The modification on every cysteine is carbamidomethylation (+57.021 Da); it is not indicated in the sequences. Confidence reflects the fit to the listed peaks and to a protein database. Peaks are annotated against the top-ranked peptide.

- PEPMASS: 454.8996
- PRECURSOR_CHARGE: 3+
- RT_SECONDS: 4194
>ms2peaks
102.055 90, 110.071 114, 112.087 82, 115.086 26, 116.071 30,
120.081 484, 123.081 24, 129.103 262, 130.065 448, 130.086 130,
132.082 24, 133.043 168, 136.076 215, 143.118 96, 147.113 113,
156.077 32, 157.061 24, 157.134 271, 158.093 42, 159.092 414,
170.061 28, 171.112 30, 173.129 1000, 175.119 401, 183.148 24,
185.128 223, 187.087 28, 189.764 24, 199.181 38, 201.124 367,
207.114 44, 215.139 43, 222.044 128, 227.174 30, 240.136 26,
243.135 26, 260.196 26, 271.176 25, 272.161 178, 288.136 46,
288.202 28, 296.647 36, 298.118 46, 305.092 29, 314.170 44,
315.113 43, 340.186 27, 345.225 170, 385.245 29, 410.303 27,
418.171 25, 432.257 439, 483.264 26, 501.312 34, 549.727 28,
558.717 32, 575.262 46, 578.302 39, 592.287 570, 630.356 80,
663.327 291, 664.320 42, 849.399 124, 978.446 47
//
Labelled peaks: [(175.119, "y1 +R"), (288.202, "y2 +I"), (345.225, "y3 +G"), (432.257, "y4 +S"), (592.287, "y5 +C"), (296.647, "y5^2+"), (663.327, "y6 +A"), (849.399, "y7 +W"), (978.446, "y8 +E"), (201.124, "b2 +SL"), (272.161, "b3 +A"), (385.245, "b4 +L"), (158.093, "y1-17"), (271.176, "y2-17"), (575.262, "y5-17"), (288.136, "y5-17^2+"), (173.129, "a2"), (143.118, "internal GI-28"), (157.134, "internal LA-28"), (171.112, "internal GI"), (185.128, "internal LA"), (215.139, "internal LE-28"), (243.135, "internal LE"), (305.092, "internal CSG"), (314.170, "internal ALE"), (102.055, "imm(E)"), (112.087, "imm(R-17)"), (133.043, "imm(C(cam))"), (159.092, "imm(W)")]
Interpretation: SLALEWACSGIR (confidence 99%)
Monoisotopic mass: 1361.6762 Da | Mass error: +0.6 ppm | Backbone bonds with an ion: 10 of 11 | Protein match: Peroxisomal trans-2-enoyl-CoA reductase (PECR, Q9BY49) | Species: Homo sapiens | Precursor neutral mass: 1361.677 Da | Order taken from the database: S1-L2

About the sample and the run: Derived from Homo sapiens. Recorded for this sample: material: liver tissue; method: LC-MS/MS, Q Exactive HF. Proteolytic enzyme: trypsin. Fragmentation mode: HCD.